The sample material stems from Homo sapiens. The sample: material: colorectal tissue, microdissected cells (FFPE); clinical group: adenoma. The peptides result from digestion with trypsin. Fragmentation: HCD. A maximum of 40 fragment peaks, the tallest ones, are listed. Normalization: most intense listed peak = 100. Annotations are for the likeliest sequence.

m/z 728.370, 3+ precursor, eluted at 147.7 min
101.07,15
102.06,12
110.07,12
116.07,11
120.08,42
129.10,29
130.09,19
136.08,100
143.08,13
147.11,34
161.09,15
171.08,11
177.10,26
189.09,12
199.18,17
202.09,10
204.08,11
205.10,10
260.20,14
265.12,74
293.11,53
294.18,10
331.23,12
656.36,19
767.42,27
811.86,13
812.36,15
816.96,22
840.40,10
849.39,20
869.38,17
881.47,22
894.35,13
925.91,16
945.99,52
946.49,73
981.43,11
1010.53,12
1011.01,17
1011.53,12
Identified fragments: 147.11 -> y1 +K, 260.20 -> y2 +L, 331.23 -> y3 +A, 767.42 -> y14²⁺, 816.96 -> y15²⁺ +V, 881.47 -> y16²⁺ +E, 945.99 -> y17²⁺ +E, 1010.53 -> y18²⁺ +E, 293.11 -> b2 +YE, 129.10 -> y1-H2O, 130.09 -> y1-NH3, 265.12 -> a2, 102.06 -> immonium E, 120.08 -> immonium F, 136.08 -> immonium Y, 946.49 -> y17²⁺ iso1
Plausible peptides:
* YEEEVALRATAEN[Deamidated]EFVALK	highly likely
Mods: deamidation on N13
Theoretical neutral mass: 2182.0794 Da
Cleavages seen: 8 of 18
Neutral mass: 2182.088 Da